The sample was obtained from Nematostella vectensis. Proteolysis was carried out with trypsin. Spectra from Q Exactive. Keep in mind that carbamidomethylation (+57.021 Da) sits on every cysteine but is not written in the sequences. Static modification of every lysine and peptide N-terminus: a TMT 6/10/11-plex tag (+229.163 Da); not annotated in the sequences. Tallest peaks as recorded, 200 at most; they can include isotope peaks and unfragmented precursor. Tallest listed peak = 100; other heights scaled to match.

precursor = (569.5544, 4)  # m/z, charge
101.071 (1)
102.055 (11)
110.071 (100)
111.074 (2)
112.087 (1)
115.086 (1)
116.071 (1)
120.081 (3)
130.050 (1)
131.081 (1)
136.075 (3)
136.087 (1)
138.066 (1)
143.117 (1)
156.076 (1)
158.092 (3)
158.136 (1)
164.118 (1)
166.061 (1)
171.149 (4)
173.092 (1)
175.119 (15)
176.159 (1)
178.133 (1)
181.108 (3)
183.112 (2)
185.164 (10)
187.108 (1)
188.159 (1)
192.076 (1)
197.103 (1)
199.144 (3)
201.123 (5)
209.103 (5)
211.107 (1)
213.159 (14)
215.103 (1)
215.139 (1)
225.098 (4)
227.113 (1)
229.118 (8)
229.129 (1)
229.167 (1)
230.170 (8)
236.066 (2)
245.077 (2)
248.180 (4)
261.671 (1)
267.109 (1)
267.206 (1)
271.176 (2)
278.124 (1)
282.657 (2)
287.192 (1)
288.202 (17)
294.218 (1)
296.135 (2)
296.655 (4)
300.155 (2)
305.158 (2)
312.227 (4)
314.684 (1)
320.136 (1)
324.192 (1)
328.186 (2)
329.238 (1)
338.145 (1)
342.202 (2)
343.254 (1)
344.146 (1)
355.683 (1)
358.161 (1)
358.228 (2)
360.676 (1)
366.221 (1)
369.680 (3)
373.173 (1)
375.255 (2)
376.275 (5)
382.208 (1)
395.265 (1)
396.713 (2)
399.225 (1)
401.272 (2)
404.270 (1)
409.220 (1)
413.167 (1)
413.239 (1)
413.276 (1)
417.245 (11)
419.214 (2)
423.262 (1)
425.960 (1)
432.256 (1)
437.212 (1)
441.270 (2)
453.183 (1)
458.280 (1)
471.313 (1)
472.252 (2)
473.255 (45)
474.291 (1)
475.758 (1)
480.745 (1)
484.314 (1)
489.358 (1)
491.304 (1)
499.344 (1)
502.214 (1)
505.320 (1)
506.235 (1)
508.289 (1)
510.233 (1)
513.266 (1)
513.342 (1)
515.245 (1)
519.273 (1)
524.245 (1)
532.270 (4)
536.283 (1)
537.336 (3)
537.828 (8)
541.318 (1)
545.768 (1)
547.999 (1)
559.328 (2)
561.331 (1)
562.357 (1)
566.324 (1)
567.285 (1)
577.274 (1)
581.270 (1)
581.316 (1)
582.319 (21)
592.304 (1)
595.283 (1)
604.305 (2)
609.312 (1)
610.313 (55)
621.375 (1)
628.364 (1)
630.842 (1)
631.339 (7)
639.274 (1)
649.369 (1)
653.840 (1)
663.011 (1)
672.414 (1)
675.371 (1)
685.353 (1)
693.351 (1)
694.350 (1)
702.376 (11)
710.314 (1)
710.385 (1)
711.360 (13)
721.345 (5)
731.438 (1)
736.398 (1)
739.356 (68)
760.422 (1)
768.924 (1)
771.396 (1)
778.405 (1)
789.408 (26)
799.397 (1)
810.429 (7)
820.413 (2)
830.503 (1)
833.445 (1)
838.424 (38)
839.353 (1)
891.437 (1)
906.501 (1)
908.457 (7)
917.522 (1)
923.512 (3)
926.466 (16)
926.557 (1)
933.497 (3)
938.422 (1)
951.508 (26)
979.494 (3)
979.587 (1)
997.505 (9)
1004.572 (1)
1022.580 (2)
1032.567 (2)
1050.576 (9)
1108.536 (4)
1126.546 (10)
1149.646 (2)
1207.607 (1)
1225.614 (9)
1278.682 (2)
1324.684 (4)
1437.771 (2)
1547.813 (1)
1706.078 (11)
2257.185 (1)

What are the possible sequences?
GADHEVLVVEAHSAVDELR 99%

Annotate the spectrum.
175.119 y_1 | 288.202 y_2 | 417.245 y_3 | 532.270 y_4 | 631.339 y_5 | 702.376 y_6 | 789.408 y_7 | 926.466 y_8 | 997.505 y_9 | 1126.546 y_10 | 1225.614 y_11 | 1324.684 y_12 | 1437.771 y_13 | 768.924 y_14++ | 833.445 y_15++ | 287.192 b_1 | 358.228 b_2 | 473.255 b_3 | 610.313 b_4 | 739.356 b_5 | 838.424 b_6 | 951.508 b_7 | 1050.576 b_8 | 1149.646 b_9 | 1278.682 b_10 | 675.371 b_11++ | 158.092 y_1-NH3 | 271.176 y_2-NH3 | 515.245 y_4-NH3 | 685.353 y_6-NH3 | 771.396 y_7-H2O | 908.457 y_8-H2O | 979.494 y_9-H2O | 1108.536 y_10-H2O | 1207.607 y_11-H2O | 604.305 y_11-H2O++ | 653.840 y_12-H2O++ | 710.385 y_13-H2O++ | 592.304 b_4-H2O | 296.655 b_4-H2O++ | 721.345 b_5-H2O | 820.413 b_6-H2O | 933.497 b_7-H2O | 1032.567 b_8-H2O | 566.324 b_9-H2O++ | 630.842 b_10-H2O++ | 778.405 b_13-H2O++ | 582.319 a_4 | 711.360 a_5 | 810.429 a_6 | 923.512 a_7 | 1022.580 a_8 | 171.149 VV-CO internal | 181.108 AH-CO internal | 185.164 VL-CO internal | 187.108 VD-CO internal | 197.103 HS-CO internal | 199.144 VV internal | 201.123 EV-CO internal | 209.103 AH internal | 211.107 EV-H2O internal | 213.159 VL internal | 215.103 VD internal | 225.098 HS internal | 229.118 EV internal | 245.077 DE internal | 267.109 HE internal | 278.124 AHS-H2O internal | 296.135 AHS internal | 300.155 VEA internal | 312.227 VLV internal | 320.136 EAH-H2O internal | 324.192 EVL-H2O internal | 328.186 VVE internal | 338.145 EAH internal | 342.202 EVL internal | 344.146 VDE internal | 358.161 DEL internal | 373.173 SAVD internal | 399.225 VVEA internal | 437.212 VEAH internal | 441.270 EVLV internal | 102.055 immonium E | 110.071 immonium H | 112.087 immonium R-NH3 | 230.170 whole tag | 111.074 immonium H isotope

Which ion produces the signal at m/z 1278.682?
m/z 1278.682 is b_10: the first 10 residues (GADHEVLVVE), charge 1+.

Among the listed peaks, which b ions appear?
b1, b2, b3, b4, b5, b6, b7, b8, b9, b10 and b11.